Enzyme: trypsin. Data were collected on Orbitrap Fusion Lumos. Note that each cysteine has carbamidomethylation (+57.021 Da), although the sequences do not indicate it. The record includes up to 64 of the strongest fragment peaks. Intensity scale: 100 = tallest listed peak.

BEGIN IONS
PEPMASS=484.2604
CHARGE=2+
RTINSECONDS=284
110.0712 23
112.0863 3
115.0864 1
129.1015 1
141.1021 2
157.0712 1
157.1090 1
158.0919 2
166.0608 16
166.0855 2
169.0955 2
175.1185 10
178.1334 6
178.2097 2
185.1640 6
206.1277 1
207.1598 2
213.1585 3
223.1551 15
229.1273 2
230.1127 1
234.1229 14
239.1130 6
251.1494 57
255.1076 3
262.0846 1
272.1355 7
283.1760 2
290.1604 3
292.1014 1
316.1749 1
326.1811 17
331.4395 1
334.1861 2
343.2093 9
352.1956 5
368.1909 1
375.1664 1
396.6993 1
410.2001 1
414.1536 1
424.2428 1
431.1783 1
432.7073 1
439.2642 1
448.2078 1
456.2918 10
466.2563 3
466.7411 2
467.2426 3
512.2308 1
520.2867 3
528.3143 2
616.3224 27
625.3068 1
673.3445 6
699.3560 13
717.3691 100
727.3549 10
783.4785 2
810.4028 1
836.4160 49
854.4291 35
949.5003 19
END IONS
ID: LHTCLPAR
Confidence in the match: 99%
Mods: only the fixed ones
Monoisotopic mass: 966.5069 Da
Mass error: -0.7 ppm
Matched intensity: 74%
Bonds covered: 6 of 7
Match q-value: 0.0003
Peak assignments: 110.0712 -> imm H | 112.0863 -> imm R-NH3 | 141.1021 -> int. PA-CO | 157.1090 -> y1-H2O | 158.0919 -> y1-NH3 | 169.0955 -> int. PA | 175.1185 -> y1 | 223.1551 -> a2 | 229.1273 -> y2-NH3 | 239.1130 -> int. HT | 251.1494 -> b2 | 262.0846 -> int. TC | 326.1811 -> y3-NH3 | 334.1861 -> b3-H2O | 343.2093 -> y3 | 352.1956 -> b3 | 375.1664 -> int. TCL | 439.2642 -> y4-NH3 | 456.2918 -> y4 | 512.2308 -> b4 | 616.3224 -> y5 | 625.3068 -> b5 | 699.3560 -> y6-H2O | 717.3691 -> y6 | 836.4160 -> y7-H2O | 854.4291 -> y7